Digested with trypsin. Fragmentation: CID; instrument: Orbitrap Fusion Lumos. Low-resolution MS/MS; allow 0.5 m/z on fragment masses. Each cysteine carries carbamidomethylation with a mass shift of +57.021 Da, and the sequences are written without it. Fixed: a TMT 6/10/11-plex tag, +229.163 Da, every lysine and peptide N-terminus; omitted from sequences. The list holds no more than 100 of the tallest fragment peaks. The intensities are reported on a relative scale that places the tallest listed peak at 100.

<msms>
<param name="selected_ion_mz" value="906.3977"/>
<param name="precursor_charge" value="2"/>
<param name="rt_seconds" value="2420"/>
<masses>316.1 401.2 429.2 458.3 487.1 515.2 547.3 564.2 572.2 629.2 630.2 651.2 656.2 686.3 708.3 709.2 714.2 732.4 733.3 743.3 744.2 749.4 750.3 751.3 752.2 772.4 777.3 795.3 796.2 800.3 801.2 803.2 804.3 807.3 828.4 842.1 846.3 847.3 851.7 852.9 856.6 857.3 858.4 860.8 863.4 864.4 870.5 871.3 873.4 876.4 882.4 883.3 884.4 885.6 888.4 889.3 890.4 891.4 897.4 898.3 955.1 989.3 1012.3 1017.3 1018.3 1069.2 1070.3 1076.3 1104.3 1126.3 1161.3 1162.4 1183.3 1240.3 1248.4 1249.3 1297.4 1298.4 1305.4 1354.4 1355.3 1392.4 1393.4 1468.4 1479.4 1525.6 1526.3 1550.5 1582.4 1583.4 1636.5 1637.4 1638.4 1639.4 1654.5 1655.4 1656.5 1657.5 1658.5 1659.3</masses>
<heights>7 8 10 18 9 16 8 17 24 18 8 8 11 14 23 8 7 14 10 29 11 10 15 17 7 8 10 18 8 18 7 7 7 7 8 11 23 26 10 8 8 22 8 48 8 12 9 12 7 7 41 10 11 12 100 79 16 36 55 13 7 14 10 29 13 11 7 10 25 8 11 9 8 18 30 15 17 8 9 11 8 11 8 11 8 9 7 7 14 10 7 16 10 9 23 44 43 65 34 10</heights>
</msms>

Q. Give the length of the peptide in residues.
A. Its length is 21 residues.

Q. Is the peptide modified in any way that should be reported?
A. No modification to report.

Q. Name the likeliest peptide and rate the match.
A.
1) GGGGGGGGGGGCSGSGSSASR (confidence 99%)

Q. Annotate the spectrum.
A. b3 401.2, b4 458.3, a5 487.1, b5 515.2, y6-NH3 547.3, y6 564.2, b6 572.2, b7 629.2, b7 iso1 630.2, y7 651.2, b8 686.3, y8 708.3, y8 iso1 709.2, b9 743.3, b9 iso1 744.2, y9 795.3, y9 iso1 796.2, b10 800.3, b10 iso1 801.2, b11 857.3, b11 iso1 858.4, precursor-H2O^2+ 897.4, a12 989.3, y11 1012.3, b12 1017.3, b12 iso1 1018.3, y12 1069.2, y12 iso1 1070.3, b13 1104.3, y13 1126.3, b14 1161.3, b14 iso1 1162.4, y14 1183.3, y15 1240.3, b15 1248.4, b15 iso1 1249.3, y16 1297.4, y16 iso1 1298.4, b16 1305.4, y17 1354.4, y17 iso1 1355.3, b17 1392.4, b17 iso1 1393.4, y19 1468.4, b18 1479.4, y20 1525.6, b19 1550.5